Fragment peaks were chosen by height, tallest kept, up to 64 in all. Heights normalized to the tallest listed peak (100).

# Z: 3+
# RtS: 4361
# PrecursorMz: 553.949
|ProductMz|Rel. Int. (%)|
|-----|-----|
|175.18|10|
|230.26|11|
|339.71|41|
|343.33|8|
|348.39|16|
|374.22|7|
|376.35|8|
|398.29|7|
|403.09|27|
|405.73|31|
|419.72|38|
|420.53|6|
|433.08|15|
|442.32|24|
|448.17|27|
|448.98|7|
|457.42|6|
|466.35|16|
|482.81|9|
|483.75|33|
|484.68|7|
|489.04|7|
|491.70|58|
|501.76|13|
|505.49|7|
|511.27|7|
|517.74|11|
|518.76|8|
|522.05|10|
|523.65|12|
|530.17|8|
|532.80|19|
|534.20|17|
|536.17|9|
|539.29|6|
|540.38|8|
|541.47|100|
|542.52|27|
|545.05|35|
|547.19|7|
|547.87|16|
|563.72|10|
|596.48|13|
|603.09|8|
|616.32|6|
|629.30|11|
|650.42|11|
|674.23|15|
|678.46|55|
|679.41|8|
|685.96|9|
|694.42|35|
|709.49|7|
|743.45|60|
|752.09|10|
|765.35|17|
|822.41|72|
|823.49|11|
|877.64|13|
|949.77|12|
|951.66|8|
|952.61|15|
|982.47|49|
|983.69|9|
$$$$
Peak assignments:
mz,ion
175.18,y1
403.09,y3
534.20,y4
694.42,y5
765.35,y6
822.41,y7
982.47,y8
491.70,y8++
343.33,b1
442.32,b2
541.47,b3
678.46,b4
339.71,b4++
419.72,b5++
448.17,b6++
483.75,b7++
563.72,b8++
629.30,b9++
685.96,b10++
743.45,b11++
482.81,y8-H2O++
650.42,a4 or y11-H2O++
542.52,b3 13C
679.41,b4 13C
823.49,y7 13C
ID: (tmt)-LVVHC(cam)GAC(cam)MIDR, probability 0.99
Modified residues: a TMT 6/10/11-plex tag on the N-terminus, carbamidomethylation on C5 and carbamidomethylation on C8; Molecular formula: C66[13C]4H119N20[15N]O19S3; Calculated monoisotopic mass: 1658.8258 Da; Explained intensity: 64%; Cleavages seen: 11 of 11; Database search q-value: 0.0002; Protein: Hydrogenase maturase HydF (M4QSK6); Protein positions: 490-501

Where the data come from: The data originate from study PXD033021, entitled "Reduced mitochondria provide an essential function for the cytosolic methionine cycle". In terms of species, the sample is from Paratrimastix pyriformis. Sample conditions: material: cells; tmt channels: differential centrifugation subcellular fractions (LOPIT). The proteins had been digested by trypsin. Measured on Orbitrap Fusion (CID). The fragment scans are low resolution (about ±0.5 m/z).